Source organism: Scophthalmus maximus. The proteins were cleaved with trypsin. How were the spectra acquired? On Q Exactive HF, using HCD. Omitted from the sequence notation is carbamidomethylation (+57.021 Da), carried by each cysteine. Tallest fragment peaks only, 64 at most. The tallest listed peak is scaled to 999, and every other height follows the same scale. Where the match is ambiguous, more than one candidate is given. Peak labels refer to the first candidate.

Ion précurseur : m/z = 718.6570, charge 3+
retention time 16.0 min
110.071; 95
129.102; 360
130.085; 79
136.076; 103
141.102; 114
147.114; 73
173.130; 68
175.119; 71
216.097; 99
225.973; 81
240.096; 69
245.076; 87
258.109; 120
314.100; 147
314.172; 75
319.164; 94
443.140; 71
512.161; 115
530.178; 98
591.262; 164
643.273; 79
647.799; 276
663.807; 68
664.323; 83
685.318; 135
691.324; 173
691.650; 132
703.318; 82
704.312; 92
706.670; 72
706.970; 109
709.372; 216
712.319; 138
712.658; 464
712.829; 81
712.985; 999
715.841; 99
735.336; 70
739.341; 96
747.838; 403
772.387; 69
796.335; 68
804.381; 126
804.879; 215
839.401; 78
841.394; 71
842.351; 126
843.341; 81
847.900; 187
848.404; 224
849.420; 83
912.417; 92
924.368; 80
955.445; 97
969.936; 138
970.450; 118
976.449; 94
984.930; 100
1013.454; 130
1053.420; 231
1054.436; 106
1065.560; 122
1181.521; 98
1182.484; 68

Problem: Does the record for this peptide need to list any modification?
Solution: Yes, it is modified: oxidation on M16.

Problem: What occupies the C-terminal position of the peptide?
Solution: R, that is, arginine.

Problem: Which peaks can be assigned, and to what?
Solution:
| m/z | ion |
|---|---|
| 175.12 | y1 +R |
| 924.37 | y7 |
| 1053.42 | y8 +E |
| 1181.52 | y9 +K |
| 591.26 | y9^2 |
| 647.80 | y10^2 +I |
| 712.32 | y11^2 +E |
| 747.84 | y12^2 +A |
| 804.38 | y13^2 +L |
| 847.90 | y14^2 +S |
| 912.42 | y15^2 +E |
| 969.94 | y16^2 +D |
| 1013.45 | y17^2 +S |
| 216.10 | b2 +QS |
| 703.32 | y11-H2O^2 |
| 715.84 | y12-CH4SO^2 |
| 772.39 | y13-CH4SO^2 |
| 314.10 | b3-NH3 |
| 443.14 | b4-NH3 |
| 530.18 | b5-NH3 |
| 842.35 | b8-H2O |
| 843.34 | b8-NH3 |
| 955.45 | b9-H2O |
| 735.34 | b13-H2O^2 |
| 712.66 | p-H2O^3 |
| 712.99 | p-NH3^3 |
| 240.10 | internal EQ-H2O |
| 245.08 | internal DE |
| 258.11 | internal EQ |
| 314.17 | internal LAE |
| 804.88 | y13^2 iso1 |
| 848.40 | y14^2 iso1 |

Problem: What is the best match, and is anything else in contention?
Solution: QSDESLAEIKEQEEEM(+15.99)SR
Reliability: high

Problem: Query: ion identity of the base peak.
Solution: It is p-NH3^3 at m/z 712.985: the whole peptide after loss of ammonia.

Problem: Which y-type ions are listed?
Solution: y1, y7, y8, y9, y10, y11, y12, y13, y14, y15, y16 and y17.

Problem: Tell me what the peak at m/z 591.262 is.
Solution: m/z 591.262 is labelled y9^2, which refers to the last 9 residues (KEQEEEMSR), charge 2+.